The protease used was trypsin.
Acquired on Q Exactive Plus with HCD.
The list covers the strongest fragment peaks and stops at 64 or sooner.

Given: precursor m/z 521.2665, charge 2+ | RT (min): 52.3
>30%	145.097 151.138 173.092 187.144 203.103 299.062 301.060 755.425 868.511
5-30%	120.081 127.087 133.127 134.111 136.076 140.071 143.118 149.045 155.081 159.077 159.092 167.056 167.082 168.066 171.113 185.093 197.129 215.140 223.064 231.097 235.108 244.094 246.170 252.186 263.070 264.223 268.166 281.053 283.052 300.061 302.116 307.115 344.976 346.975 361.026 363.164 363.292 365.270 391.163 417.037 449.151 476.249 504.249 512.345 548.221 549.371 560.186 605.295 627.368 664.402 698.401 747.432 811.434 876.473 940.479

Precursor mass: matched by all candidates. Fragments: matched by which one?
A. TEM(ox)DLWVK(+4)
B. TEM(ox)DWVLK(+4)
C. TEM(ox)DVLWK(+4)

Answer: B
Count the b and y ions that match: 6 for A, 8 for B and 6 for C.

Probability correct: 99%
Peak annotations: 151.14 is y1 +K(+4), 264.22 is y2 +L, 363.29 is y3 +V, 549.37 is y4 +W, 664.40 is y5 +D, 811.43 is y6 +M(ox), 940.48 is y7 +E, 231.10 is b2 +TE, 133.13 is y1-H2O, 134.11 is y1-NH3, 747.43 is y6-CH4SO, 203.10 is a2, 449.15 is M(ox)DW internal, 548.22 is M(ox)DWV internal, 159.09 is imm. W